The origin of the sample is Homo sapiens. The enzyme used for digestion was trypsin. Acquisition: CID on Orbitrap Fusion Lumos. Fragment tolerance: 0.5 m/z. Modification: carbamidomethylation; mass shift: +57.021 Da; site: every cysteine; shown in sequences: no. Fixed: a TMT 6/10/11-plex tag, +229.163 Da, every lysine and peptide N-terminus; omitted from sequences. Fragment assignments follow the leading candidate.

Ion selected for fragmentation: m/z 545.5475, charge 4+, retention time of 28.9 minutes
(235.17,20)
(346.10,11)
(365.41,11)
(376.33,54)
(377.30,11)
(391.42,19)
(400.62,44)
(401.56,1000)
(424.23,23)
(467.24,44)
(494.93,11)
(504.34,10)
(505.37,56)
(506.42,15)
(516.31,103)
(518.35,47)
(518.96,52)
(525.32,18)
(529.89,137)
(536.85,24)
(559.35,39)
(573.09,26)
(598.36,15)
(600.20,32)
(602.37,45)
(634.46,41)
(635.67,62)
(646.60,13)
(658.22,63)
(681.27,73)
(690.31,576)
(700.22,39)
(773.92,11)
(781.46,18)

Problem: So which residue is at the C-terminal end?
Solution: Lysine, symbol K.

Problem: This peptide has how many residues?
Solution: Residues: 12.

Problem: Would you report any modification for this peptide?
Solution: Yes. On the peptide: oxidation on M9.

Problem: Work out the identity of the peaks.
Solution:
ion	m/z
y1+	376.33
y2+	505.37
y3+	634.46
y7++	573.09
y9++	690.31
b3++	401.56
b5++	518.35
b6++	600.20
b7++	635.67
b8++	700.22
b9+++	516.31
y1+ isotope	377.30
y2+ isotope	506.42

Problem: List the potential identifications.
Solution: VKDPHYAEM[Oxidation]EEK
Posterior probability: 0.99

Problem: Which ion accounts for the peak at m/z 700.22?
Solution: The signal at m/z 700.22 is annotated b8++: the first 8 residues (VKDPHYAE), charge 2+.

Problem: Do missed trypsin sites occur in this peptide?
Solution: 1, C-terminal to K2.

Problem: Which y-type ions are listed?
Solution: y1, y2, y3, y7 and y9.

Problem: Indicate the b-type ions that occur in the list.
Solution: b3, b5, b6, b7, b8 and b9.